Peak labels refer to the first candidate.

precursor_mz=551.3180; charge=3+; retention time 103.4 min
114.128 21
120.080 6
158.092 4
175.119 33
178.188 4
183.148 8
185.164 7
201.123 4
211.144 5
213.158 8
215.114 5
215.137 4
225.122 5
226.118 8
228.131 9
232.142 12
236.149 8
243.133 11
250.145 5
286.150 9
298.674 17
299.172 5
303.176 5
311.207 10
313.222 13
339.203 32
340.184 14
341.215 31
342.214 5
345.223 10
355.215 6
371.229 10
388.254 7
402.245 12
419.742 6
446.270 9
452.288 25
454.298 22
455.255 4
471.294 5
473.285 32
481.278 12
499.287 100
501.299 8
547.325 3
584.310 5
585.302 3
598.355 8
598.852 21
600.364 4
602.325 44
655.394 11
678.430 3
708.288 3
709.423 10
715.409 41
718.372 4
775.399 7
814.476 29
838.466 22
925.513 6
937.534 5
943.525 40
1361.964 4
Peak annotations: y1 +R at 175.119, y2 +Q at 303.176, y3 +V at 402.245, y4 +A at 473.285, y5 +E at 602.325, y6 +L at 715.409, y7 +V at 814.476, y8 +E at 943.525, b2 +(me2)-LA at 213.158, b4 +GT at 371.229, b5 +Q at 499.287, b7 +PL at 709.423, b8 +E at 838.466, b9 +V at 937.534, y1-NH3 at 158.092, y2-NH3 at 286.150, y5-H2O at 584.310, y5-NH3 at 585.302, y8-H2O at 925.513, b5-H2O at 481.278, a1 at 114.128, a2 at 185.164, a5 at 471.294, internal PL-CO at 183.148, internal PL at 211.144, internal LE-CO at 215.137, internal LE-H2O at 225.122, internal QP at 226.118, internal LE at 243.133, internal AVQ at 299.172, internal QPL at 339.203, internal PLE at 340.184
What it could be:
1. (me2)-LAGTQPLEVLEAVQR 0.90
Chemical formula: C73H126N20O23
Precursor error: +1.0 ppm
Bonds covered: 11 of 14
Species: Mus musculus
Order not shown by the fragments: L1-A2, G3-T4, P6-L7

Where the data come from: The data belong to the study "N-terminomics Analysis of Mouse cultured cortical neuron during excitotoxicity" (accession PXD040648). Sample: Mus musculus. RIPA lysates, acetone precipitation, reduction/alkylation, light/heavy formaldehyde dimethylation, 1:1 mixing, trypsin digestion, polyglycerol-aldehyde negative selection of N-terminal peptides (TAILS), SDB-RPS desalting, fractionation, LC-MS/MS on LTQ-Orbitrap. Conditions of this sample: strain: C57BL/6; material: primary cortical neurons (embryonic, 7 days in vitro); medium: neurobasal medium with B27; extract: N-terminal peptide enrichment (TAILS); fraction: fraction 2. Digestion was done with trypsin. Setup: LTQ Orbitrap, HCD.